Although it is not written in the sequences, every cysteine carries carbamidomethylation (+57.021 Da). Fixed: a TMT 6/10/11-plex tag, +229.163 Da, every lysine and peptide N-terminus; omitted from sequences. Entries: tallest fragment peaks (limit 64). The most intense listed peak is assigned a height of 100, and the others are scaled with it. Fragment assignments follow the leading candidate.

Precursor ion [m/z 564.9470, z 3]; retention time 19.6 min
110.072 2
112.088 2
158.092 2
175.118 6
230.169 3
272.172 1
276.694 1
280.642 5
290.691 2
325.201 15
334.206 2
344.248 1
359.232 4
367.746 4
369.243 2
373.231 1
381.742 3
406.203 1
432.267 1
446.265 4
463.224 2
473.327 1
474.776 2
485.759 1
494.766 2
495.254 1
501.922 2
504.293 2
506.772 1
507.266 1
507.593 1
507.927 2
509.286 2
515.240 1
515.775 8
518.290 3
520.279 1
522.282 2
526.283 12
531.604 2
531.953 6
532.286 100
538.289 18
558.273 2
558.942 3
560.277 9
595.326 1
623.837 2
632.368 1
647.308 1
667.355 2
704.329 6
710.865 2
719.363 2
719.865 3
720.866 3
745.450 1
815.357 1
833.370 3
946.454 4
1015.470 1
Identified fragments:
175.118	y1
406.203	y4
463.224	y5
560.277	y6
280.642	y6²⁺
647.308	y7
704.329	y8
833.370	y9
946.454	y10
290.691	b3²⁺
495.254	b6²⁺
158.092	y1-NH3
815.357	y9-H2O
1015.470	y11-H3PO4
325.201	b4-H3PO4²⁺
381.742	b5-H3PO4²⁺
446.265	b6-H3PO4²⁺
474.776	b7-H3PO4²⁺
518.290	b8-H3PO4²⁺
558.273	b8-H2O²⁺
595.326	b10-H3PO4²⁺
623.837	b11-H3PO4²⁺
667.355	b12-H3PO4²⁺
710.865	b13-H3PO4²⁺
532.286	prec-H3PO4³⁺
558.942	prec-H2O³⁺
112.088	Imm-R-NH3
230.169	intact tag
Matches:
#1 RPPS(+79.97)LEGSPGGSSR (0.99)
Modified residues: phosphorylation on S4; Chemical formula: C64[13C]4H115N21[15N]O26P; Monoisotopic mass: 1691.8195 Da; Precursor error: -0.2 ppm; Protein's organism: Danio rerio; Order not shown by the fragments: R1-P3, G11-S13

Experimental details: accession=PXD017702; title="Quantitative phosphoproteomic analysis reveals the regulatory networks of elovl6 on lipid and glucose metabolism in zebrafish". Origin (species): Danio rerio. enzyme=trypsin. The fragmentation method was HCD, and the measurements were made on Q Exactive Plus.